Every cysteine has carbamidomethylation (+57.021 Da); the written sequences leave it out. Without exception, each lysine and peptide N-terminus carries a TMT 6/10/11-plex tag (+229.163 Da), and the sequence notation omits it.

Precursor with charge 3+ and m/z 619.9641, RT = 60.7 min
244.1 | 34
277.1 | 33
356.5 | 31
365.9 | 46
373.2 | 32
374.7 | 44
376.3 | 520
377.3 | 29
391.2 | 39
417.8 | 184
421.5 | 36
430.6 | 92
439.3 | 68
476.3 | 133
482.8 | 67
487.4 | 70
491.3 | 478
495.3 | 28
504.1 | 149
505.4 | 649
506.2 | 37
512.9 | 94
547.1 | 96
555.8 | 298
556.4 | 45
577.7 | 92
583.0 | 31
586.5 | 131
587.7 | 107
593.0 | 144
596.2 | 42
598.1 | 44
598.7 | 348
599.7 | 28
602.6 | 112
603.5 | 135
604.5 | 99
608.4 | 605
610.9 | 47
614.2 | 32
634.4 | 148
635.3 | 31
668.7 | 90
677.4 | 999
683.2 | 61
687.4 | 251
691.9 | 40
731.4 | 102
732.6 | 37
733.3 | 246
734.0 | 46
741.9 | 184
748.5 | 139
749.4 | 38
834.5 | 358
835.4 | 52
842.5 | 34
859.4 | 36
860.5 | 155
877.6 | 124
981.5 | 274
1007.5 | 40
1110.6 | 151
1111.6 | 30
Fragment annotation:
376.3,y1
505.4,y2
634.4,y3
748.5,y4
877.6,y5
439.3,y5^2
512.9,y6^2
586.5,y7^2
691.9,y9^2
476.3,b2
687.4,b4
834.5,b5
417.8,b5^2
981.5,b6
491.3,b6^2
1110.6,b7
555.8,b7^2
677.4,b9^2
741.9,b10^2
487.4,y2-H2O
731.4,y4-NH3
860.5,y5-NH3
1007.5,y6-NH3
377.3,y1 13C
506.2,y2 13C
635.3,y3 13C
732.6,y4-NH3 13C
835.4,b5 13C
1111.6,b7 13C
Peptide call: MDPNFM[Oxidation]ENEEK
Confidence: 0.99
Precursor mass error: +0.8 ppm; Matched intensity: 65%; Species: Homo sapiens; Observed mass: 1856.870 Da

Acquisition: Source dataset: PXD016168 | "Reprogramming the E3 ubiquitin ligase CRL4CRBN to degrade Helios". Sample organism: Homo sapiens. Experimental condition: run type: fraction series; strain: Jurkat; material: cells; health: T-cell acute lymphoblastic leukemia cell line; time: 4 hours; tmt channels: vehicle (DMSO) x3, ALV1 1 µM, ALV2 1 µM; fraction: 12. Enzymatic digestion was performed using trypsin. Mass spectrometer Orbitrap Fusion Lumos, fragmentation CID. Fragment tolerance: 0.5 m/z.